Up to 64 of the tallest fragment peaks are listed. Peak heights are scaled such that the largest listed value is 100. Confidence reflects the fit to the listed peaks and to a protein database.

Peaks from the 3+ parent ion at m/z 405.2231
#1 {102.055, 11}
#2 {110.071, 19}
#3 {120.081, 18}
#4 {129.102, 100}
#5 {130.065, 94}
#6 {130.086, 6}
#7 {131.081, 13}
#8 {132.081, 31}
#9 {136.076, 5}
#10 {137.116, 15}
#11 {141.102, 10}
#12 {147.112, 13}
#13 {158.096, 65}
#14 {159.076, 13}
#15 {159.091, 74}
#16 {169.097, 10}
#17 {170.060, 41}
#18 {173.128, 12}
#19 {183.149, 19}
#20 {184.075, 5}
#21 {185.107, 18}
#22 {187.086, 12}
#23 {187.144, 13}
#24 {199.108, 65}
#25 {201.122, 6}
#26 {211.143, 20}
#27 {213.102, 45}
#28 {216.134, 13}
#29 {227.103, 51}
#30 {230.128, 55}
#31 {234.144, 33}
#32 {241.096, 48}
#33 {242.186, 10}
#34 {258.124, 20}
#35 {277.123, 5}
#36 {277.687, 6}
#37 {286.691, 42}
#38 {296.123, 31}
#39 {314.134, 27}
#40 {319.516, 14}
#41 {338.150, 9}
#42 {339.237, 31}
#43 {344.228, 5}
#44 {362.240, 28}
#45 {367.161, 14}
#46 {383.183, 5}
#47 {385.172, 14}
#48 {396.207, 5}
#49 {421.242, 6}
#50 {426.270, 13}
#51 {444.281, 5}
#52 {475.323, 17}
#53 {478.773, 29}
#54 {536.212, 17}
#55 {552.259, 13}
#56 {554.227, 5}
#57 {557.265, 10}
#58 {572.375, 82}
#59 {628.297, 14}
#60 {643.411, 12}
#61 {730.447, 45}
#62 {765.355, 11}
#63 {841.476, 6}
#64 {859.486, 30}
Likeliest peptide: WAPESAPLKSK
Chance of being right: 99%
Modifications: none
Calculated mass: 1212.6503 Da
Mass error: -2.3 ppm
Explained intensity: 50%
Neutral mass: 1212.647 Da
Peak identities:
#1 {102.055, 11} [Imm-E]
#2 {110.071, 19} [?]
#3 {120.081, 18} [?]
#4 {129.102, 100} [y(1)-H2O]
#5 {130.065, 94} [?]
#6 {130.086, 6} [y(1)-NH3]
#7 {131.081, 13} [?]
#8 {132.081, 31} [?]
#9 {136.076, 5} [?]
#10 {137.116, 15} [?]
#11 {141.102, 10} [?]
#12 {147.112, 13} [y(1)]
#13 {158.096, 65} [?]
#14 {159.076, 13} [?]
#15 {159.091, 74} [Imm-W]
#16 {169.097, 10} [?]
#17 {170.060, 41} [?]
#18 {173.128, 12} [?]
#19 {183.149, 19} [?]
#20 {184.075, 5} [?]
#21 {185.107, 18} [?]
#22 {187.086, 12} [?]
#23 {187.144, 13} [?]
#24 {199.108, 65} [?]
#25 {201.122, 6} [?]
#26 {211.143, 20} [?]
#27 {213.102, 45} [?]
#28 {216.134, 13} [y(2)-H2O]
#29 {227.103, 51} [?]
#30 {230.128, 55} [a(2)]
#31 {234.144, 33} [y(2)]
#32 {241.096, 48} [?]
#33 {242.186, 10} [?]
#34 {258.124, 20} [b(2)]
#35 {277.123, 5} [?]
#36 {277.687, 6} [y(5)-H2O 2+]
#37 {286.691, 42} [y(5) 2+]
#38 {296.123, 31} [int PES-H2O]
#39 {314.134, 27} [int PES]
#40 {319.516, 14} [y(9) 3+]
#41 {338.150, 9} [?]
#42 {339.237, 31} [int PLK]
#43 {344.228, 5} [y(3)-H2O]
#44 {362.240, 28} [y(3)]
#45 {367.161, 14} [?]
#46 {383.183, 5} [?]
#47 {385.172, 14} [int APES]
#48 {396.207, 5} [?]
#49 {421.242, 6} [y(8)-H2O 2+]
#50 {426.270, 13} [int PLKS]
#51 {444.281, 5} [?]
#52 {475.323, 17} [y(4)]
#53 {478.773, 29} [y(9) 2+]
#54 {536.212, 17} [?]
#55 {552.259, 13} [?]
#56 {554.227, 5} [?]
#57 {557.265, 10} [?]
#58 {572.375, 82} [y(5)]
#59 {628.297, 14} [?]
#60 {643.411, 12} [y(6)]
#61 {730.447, 45} [y(7)]
#62 {765.355, 11} [?]
#63 {841.476, 6} [y(8)-H2O]
#64 {859.486, 30} [y(8)]

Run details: The analysed material came from Homo sapiens. Sample details: material: cell lysate; method: SILAC, Q Exactive; silac pair: MCF-10A vs MCF-7. The peptide ions were fragmented by HCD.